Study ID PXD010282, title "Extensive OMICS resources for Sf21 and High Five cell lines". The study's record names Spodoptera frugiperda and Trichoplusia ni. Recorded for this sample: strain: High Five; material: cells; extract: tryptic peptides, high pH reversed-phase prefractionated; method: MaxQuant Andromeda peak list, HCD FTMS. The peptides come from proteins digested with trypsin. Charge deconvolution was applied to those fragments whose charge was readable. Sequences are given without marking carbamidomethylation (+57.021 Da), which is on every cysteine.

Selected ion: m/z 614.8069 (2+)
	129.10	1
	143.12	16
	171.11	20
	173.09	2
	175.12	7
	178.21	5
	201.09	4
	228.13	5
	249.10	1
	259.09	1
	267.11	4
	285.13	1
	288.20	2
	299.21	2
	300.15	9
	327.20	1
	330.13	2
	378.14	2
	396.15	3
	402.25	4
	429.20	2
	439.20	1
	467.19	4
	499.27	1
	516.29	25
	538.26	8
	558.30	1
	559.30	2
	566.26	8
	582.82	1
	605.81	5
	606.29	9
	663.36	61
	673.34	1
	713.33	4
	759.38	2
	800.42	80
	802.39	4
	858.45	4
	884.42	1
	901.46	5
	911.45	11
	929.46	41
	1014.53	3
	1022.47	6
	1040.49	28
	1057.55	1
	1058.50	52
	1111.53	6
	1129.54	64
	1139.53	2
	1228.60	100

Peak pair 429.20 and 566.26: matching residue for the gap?
Difference 137.06, in line with histidine (H) (residue mass 137.06).

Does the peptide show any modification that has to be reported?
No, none.

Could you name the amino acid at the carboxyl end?
Arginine, i.e. R.

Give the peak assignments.
ion	m/z
y1 +R	175.12
y2 +L	288.20
y3 +N	402.25
y4 +N	516.29
y5 +F	663.36
y6 +H	800.42
y7 +E	929.46
y8 +E	1058.50
y9 +A	1129.54
b2 +VA	171.11
b3 +E	300.15
b4 +E	429.20
b5 +H	566.26
b6 +F	713.33
y4-NH3	499.27
y7-H2O	911.45
y8-H2O	1040.49
y9-H2O	1111.53
a2	143.12
a5	538.26
p-H2O++	605.81
p-NH3++	606.29
p	1228.60
int. AE-CO	173.09
int. AE	201.09
int. NL	228.13
int. EH-H2O	249.10
int. EE	259.09
int. EH	267.11
int. HF	285.13
int. AEE	330.13
int. EEH-H2O	378.14
int. EEH	396.15
int. AEEH	467.19

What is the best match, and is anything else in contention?
VAEEHFNNLR (high, 99%)

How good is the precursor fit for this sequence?
The calculated m/z equals 614.8071; accordingly, the error equals -0.3 ppm.

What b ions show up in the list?
b2, b3, b4, b5 and b6.